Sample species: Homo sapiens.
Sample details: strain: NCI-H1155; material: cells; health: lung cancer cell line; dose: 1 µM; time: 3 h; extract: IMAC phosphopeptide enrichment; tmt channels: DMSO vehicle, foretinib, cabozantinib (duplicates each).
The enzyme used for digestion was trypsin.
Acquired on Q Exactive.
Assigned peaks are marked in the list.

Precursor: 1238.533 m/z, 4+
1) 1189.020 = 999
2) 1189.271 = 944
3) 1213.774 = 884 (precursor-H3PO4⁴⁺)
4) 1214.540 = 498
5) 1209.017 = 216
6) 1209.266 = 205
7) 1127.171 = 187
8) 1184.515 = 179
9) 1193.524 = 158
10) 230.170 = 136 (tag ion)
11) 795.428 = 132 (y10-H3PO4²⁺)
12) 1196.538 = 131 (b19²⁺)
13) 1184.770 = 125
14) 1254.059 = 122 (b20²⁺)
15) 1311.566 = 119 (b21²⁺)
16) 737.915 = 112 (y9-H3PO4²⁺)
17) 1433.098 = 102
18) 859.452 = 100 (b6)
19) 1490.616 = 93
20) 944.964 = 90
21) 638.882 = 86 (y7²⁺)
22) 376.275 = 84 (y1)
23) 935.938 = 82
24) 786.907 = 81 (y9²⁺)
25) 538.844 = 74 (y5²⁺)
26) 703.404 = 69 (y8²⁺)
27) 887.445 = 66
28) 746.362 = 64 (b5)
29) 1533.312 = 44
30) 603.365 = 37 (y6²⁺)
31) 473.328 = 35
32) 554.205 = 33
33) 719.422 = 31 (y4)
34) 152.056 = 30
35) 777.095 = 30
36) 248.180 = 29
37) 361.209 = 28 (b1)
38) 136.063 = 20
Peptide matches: {"(+229.16)-MAGQEIPEEGREVEEFSEDDDEDDS(+79.97)DDS(+79.97)EAEK(+229.16)QSQK(+229.16) with an M+1 precursor": "90%"}
Modified residues: a TMT 6/10/11-plex tag on the N-terminus, phosphorylation on S25, phosphorylation on S28, a TMT 6/10/11-plex tag on K32 and a TMT 6/10/11-plex tag on K36
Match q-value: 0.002
Protein match: WW domain-binding protein 11 (WBP11, Q9Y2W2)
Organism: Homo sapiens
Neutral mass: 4950.103 Da (M+1 peak)
Residues whose order the peaks leave open: A2-E5, P7-D19, E22-D27, Q33-Q35